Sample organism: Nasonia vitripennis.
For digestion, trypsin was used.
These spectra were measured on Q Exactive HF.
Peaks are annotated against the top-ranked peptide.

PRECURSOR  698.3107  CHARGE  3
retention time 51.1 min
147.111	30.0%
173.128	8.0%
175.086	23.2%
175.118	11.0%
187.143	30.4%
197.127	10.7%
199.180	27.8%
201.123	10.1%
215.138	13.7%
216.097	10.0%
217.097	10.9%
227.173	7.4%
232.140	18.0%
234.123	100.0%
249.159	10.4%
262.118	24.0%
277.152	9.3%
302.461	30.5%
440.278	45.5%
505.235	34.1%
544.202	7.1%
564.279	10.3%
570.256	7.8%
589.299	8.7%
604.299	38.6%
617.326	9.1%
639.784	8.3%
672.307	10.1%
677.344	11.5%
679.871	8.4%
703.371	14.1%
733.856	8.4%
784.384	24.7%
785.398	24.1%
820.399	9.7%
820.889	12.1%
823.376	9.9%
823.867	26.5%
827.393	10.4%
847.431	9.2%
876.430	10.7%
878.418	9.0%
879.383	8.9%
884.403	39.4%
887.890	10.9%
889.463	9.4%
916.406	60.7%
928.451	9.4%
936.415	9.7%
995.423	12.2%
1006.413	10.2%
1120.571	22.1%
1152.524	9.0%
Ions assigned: 147.111 -> y1, 570.256 -> y4, 827.393 -> y6, 823.376 -> y13++, 887.890 -> y14++, 916.406 -> y15++, 262.118 -> b2, 879.383 -> y14-NH3++, 884.403 -> y15-CH4SO++, 234.123 -> a2
Top hit: NFGEDMTDDKLKEM(ox)FEK [strong]
Mods: oxidation on M14
Precursor error: -1.3 ppm
Matched intensity: 32%
Bond coverage: 6 of 16
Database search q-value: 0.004
Organism: Nasonia vitripennis
Observed mass: 2091.910 Da